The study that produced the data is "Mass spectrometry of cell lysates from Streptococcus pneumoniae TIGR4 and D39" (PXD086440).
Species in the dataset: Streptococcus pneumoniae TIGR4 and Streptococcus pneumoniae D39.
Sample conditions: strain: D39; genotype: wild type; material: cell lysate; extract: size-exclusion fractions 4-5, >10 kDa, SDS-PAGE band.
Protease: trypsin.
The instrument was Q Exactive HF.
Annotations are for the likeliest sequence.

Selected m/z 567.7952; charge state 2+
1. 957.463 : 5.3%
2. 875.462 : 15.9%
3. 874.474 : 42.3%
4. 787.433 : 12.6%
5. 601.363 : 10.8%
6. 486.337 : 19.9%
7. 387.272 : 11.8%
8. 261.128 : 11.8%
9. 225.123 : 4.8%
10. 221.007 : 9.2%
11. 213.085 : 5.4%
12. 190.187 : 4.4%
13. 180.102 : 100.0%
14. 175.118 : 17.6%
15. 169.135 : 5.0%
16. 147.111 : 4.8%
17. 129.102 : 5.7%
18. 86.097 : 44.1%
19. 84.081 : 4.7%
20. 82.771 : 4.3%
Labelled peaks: y1 (175.118), y3 (387.272), y4 (486.337), y5 (601.363), y7 (787.433), y8 (874.474), b2 (261.128), immonium L/I (86.097)
Putative peptide: IM(ox)SGEDVIVR
Confidence: 0.99
Lower-ranked matches: nothing close
PTMs: oxidation on M2 | Formula: C47H83N13O17S | Calculated monoisotopic mass: 1133.5751 Da | Precursor mass error: +0.7 ppm | Matched intensity: 50% | Backbone bonds with an ion: 6 of 9 | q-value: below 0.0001 | Protein: Formate acetyltransferase (pflB, A0A0H2ZQE4) | Residues: 727-736 | Organism: Streptococcus pneumoniae | Neutral mass: 1133.576 Da | Order not fixed by the main ion series: I1-M2, G4-E5, I8-V9